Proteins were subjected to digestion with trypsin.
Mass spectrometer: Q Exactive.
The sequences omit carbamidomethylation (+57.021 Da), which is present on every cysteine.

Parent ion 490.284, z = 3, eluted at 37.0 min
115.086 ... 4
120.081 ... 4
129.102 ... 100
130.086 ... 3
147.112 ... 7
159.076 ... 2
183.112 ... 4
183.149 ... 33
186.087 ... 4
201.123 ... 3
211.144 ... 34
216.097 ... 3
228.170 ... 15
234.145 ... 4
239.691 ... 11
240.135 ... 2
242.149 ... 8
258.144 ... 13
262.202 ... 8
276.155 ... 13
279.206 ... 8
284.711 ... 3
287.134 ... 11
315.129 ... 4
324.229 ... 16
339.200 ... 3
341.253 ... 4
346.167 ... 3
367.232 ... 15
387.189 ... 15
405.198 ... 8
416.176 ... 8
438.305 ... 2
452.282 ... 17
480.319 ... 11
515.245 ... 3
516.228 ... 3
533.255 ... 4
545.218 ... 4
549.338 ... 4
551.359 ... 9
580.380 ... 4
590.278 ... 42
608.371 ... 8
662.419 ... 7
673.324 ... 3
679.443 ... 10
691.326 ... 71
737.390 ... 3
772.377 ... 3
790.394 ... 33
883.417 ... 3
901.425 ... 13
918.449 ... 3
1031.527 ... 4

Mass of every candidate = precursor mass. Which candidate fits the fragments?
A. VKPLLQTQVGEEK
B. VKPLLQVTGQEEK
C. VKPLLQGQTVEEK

B fits best. Matched b and y ion counts: 9 for A, 13 for B and 9 for C.

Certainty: high, 99%
Assigned peaks:
129.102 y1-H2O
130.086 y1-NH3
147.112 y1
159.076 int(TG)
183.112 int(VT-H2O)
186.087 int(GQ)
201.123 int(VT)
211.144 b2-NH3
228.170 b2
242.149 int(LQ)
258.144 y2-H2O
276.155 y2
287.134 y5-NH3 2+
315.129 int(GQE)
324.229 int(PLL)
346.167 y6 2+
387.189 y3-H2O
405.198 y3
416.176 int(TGQE)
438.305 b4
452.282 int(PLLQ)
515.245 y4-H2O
516.228 y4-NH3
533.255 y4
590.278 y5
662.419 b6-NH3
673.324 y6-H2O
679.443 b6
691.326 y6
772.377 y7-H2O
790.394 y7
901.425 y8-NH3
918.449 y8
1031.527 y9